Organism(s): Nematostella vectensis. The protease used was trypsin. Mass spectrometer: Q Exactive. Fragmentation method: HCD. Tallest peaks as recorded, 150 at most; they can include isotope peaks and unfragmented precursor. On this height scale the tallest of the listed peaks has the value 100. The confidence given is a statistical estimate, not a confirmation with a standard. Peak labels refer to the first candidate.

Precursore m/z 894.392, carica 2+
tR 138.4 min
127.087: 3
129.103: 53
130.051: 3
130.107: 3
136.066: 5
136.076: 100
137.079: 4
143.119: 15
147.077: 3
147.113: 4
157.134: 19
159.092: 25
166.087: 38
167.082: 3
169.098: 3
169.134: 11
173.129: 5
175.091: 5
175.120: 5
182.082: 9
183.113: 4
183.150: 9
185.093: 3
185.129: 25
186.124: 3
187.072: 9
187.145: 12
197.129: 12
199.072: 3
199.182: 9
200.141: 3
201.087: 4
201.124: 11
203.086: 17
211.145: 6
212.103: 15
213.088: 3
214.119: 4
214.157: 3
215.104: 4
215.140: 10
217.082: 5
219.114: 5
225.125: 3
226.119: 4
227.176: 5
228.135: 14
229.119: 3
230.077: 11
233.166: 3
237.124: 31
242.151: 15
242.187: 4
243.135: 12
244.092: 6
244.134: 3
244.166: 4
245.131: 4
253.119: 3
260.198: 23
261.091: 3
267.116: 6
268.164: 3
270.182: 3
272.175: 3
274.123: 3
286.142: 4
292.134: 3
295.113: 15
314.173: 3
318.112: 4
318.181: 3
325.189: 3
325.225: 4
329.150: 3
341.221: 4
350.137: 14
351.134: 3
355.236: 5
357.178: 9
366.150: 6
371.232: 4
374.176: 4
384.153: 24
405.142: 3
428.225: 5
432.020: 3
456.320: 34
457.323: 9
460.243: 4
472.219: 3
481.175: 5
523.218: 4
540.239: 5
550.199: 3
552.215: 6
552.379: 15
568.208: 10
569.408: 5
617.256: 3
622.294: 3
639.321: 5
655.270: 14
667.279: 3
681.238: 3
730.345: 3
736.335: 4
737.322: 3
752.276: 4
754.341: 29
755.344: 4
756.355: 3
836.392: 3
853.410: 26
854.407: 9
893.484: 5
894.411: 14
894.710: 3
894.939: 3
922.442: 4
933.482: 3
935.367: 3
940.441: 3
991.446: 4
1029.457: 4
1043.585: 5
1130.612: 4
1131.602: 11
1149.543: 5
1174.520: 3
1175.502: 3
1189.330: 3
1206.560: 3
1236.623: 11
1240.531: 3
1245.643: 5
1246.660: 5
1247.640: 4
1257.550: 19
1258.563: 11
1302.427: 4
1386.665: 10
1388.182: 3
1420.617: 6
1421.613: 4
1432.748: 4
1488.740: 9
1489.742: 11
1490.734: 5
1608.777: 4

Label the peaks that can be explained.
y1 +F (166.09), y2 +A (237.12), y8 (935.37), b2 +VD (215.10), b7 (655.27), b8 +V (754.34), b9 +V (853.41), b10 +S (940.44), b13 +MGE (1257.55), b14 +Y (1420.62), y2-H2O (219.11), b8-H2O (736.34), b8-NH3 (737.32), b13-NH3 (1240.53), int. GDG (230.08), int. MGE (318.11), int. GDGV (329.15), int. GEY (350.14), int. YMA (366.15), int. DPNG (384.15), int. MGEY (481.18), Imm-Y (136.08), Imm-Y isotope (137.08), b8 isotope (755.34), b9 isotope (854.41), b13 isotope (1258.56), b14 isotope (1421.61)

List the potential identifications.
1. VDPNGDGVVSMGEYMAF | 98%